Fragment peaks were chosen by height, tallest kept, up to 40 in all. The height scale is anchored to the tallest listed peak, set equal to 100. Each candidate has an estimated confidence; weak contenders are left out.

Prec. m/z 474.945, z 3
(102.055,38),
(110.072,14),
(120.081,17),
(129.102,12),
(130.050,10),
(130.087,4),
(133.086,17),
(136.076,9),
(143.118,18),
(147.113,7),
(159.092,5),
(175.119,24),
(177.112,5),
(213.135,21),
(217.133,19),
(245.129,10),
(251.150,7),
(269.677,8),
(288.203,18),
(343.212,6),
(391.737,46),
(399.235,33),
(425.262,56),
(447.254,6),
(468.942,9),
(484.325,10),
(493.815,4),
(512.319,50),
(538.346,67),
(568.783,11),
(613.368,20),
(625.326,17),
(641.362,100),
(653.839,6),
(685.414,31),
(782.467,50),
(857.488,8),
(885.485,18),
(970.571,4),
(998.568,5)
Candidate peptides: {"RIELEPFLHLR": "99%"}
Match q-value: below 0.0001
Peak identities:
(102.055,38) = imm(E),
(110.072,14) = imm(H),
(120.081,17) = imm(F),
(129.102,12) = ?,
(130.050,10) = ?,
(130.087,4) = ?,
(133.086,17) = ?,
(136.076,9) = ?,
(143.118,18) = ?,
(147.113,7) = ?,
(159.092,5) = ?,
(175.119,24) = y1,
(177.112,5) = ?,
(213.135,21) = y3^2,
(217.133,19) = internal-PF-CO,
(245.129,10) = internal-PF,
(251.150,7) = internal-LH,
(269.677,8) = y4^2,
(288.203,18) = y2,
(343.212,6) = y5^2,
(391.737,46) = y6^2,
(399.235,33) = b3,
(425.262,56) = y3,
(447.254,6) = y7-H2O^2,
(468.942,9) = precursor-H2O^3,
(484.325,10) = a4,
(493.815,4) = ?,
(512.319,50) = b4,
(538.346,67) = y4,
(568.783,11) = ?,
(613.368,20) = a5,
(625.326,17) = ?,
(641.362,100) = b5,
(653.839,6) = ?,
(685.414,31) = y5,
(782.467,50) = y6,
(857.488,8) = a7,
(885.485,18) = b7,
(970.571,4) = a8,
(998.568,5) = b8

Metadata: Derived from Drosophila melanogaster. The proteins had been digested by trypsin. Spectra from Q Exactive Plus, fragmentation method HCD.